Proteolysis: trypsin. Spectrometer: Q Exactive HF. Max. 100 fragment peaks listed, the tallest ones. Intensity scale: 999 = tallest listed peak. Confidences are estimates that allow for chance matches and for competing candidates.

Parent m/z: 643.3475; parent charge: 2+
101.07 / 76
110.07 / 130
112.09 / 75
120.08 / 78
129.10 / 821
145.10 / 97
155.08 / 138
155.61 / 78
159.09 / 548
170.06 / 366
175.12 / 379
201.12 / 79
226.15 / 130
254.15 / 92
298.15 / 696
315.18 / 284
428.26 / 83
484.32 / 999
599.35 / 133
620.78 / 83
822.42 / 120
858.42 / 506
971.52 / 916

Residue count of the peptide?
A total of 11 residues.

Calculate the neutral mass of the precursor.
1284.680 Da, the result of (m/z minus 1.00728) times 2.

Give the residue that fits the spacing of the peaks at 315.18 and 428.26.
It works out to 113.08, which fits leucine or isoleucine (L/I) (residue mass 113.08).

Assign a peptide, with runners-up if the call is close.
WKLSGDDPLVR, 0.99

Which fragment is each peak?
175.12 y1, 484.32 y4, 599.35 y5, 858.42 y8, 971.52 y9, 315.18 b2, 428.26 b3, 298.15 b2-NH3, 201.12 LS internal, 112.09 imm R-NH3, 159.09 imm W